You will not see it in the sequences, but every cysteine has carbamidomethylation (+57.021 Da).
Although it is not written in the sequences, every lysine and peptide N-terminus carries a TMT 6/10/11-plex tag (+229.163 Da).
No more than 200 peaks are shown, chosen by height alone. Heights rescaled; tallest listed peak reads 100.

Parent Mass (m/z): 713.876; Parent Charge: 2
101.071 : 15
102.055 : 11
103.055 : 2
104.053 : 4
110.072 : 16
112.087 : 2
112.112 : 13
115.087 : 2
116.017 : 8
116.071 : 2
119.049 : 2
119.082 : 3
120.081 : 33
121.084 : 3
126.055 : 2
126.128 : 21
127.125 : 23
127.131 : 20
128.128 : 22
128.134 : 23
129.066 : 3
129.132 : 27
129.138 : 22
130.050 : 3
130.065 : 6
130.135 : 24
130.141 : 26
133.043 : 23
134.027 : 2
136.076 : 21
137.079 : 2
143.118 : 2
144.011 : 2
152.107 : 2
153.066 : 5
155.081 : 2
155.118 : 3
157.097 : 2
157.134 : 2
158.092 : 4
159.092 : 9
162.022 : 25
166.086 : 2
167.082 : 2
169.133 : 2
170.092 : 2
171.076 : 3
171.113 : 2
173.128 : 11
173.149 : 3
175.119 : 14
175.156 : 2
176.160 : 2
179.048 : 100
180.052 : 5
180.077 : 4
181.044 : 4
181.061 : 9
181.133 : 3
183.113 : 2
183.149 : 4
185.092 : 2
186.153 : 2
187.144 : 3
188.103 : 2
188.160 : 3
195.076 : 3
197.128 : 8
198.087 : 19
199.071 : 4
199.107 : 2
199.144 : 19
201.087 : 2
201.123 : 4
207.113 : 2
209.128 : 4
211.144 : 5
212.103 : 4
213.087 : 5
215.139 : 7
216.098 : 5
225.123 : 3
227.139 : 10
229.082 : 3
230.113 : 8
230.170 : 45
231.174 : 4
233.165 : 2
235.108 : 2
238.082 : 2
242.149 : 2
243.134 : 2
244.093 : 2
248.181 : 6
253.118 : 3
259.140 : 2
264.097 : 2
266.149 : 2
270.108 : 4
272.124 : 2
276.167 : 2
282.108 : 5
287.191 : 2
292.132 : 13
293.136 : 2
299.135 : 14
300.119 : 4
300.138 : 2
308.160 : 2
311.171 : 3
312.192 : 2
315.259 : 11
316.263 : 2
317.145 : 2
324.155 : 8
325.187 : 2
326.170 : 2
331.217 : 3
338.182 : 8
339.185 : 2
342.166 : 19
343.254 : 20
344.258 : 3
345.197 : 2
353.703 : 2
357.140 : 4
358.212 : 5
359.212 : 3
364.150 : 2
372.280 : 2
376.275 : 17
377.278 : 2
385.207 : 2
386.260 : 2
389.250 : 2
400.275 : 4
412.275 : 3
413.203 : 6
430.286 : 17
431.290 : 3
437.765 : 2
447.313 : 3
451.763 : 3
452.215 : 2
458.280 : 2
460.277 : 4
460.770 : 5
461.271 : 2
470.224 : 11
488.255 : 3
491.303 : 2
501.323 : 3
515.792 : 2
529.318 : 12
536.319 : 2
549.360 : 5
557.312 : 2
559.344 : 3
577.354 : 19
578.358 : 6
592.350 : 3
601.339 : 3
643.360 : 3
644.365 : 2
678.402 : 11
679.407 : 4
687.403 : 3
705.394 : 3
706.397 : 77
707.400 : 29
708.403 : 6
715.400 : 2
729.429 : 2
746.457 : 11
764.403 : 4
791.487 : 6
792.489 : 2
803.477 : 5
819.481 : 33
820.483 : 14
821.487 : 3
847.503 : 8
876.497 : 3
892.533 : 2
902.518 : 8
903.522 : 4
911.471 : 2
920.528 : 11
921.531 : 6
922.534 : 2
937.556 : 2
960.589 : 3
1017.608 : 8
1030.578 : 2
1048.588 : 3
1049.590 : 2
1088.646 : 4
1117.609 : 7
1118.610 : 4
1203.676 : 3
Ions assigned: 179.048 [y1] | 292.132 [y2] | 343.254 [b1] | 430.286 [b2] | 577.354 [b3] | 706.397 [b4] | 819.481 [b5] | 920.528 [b6] | 1048.588 [b7] | 412.275 [b2-H2O] | 559.344 [b3-H2O] | 902.518 [b6-H2O] | 1030.578 [b7-H2O] | 1117.609 [b8-H2O] | 315.259 [a1] | 549.360 [a3] | 678.402 [a4] | 791.487 [a5] | 892.533 [a6] | 299.135 [int. TQS-H2O] | 317.145 [int. TQS] | 364.150 [int. SFE] | 101.071 [imm. Q] | 102.055 [imm. E] | 120.081 [imm. F] | 133.043 [imm. C(cam)] | 230.170 [intact tag] | 126.128 [tag reporter] | 127.125 [tag reporter] | 127.131 [tag reporter] | 128.128 [tag reporter] | 128.134 [tag reporter] | 129.132 [tag reporter] | 129.138 [tag reporter] | 130.135 [tag reporter] | 130.141 [tag reporter] | 121.084 [imm. F iso1] | 180.052 [y1 iso1] | 231.174 [intact tag iso1] | 293.136 [y2 iso1] | 300.138 [int. TQS-H2O iso1] | 316.263 [a1 iso1] | 344.258 [b1 iso1] | 431.290 [b2 iso1] | 578.358 [b3 iso1] | 679.407 [a4 iso1] | 707.400 [b4 iso1] | 708.403 [b4 iso2] | 792.489 [a5 iso1] | 820.483 [b5 iso1] | 821.487 [b5 iso2] | 903.522 [b6-H2O iso1] | 921.531 [b6 iso1] | 922.534 [b6 iso2] | 1049.590 [b7 iso1] | 1118.610 [b8-H2O iso1]
Sequence: ISFELTQSIC, 0.99
PTMs: only the fixed ones | Backbone bonds with an ion: 9 of 9 | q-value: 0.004 | From protein: Collagen alpha-1(XII) chain (COL12A1, Q99715) | Protein positions: 608-617 | Specificity: one end was not made by the enzyme | Order not fixed by the main ion series: none

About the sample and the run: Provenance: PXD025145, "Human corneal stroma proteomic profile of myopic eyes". The sample was prepared from Homo sapiens. Sample conditions: run type: fraction series; material: corneal stroma tissue (surgical lenticule); clinical group: myopia; tmt channels: low myopia (3 pools) and high myopia (3 pools); fraction: fraction 8. Enzyme used for proteolysis: trypsin. Fragmentation: HCD; instrument: Q Exactive.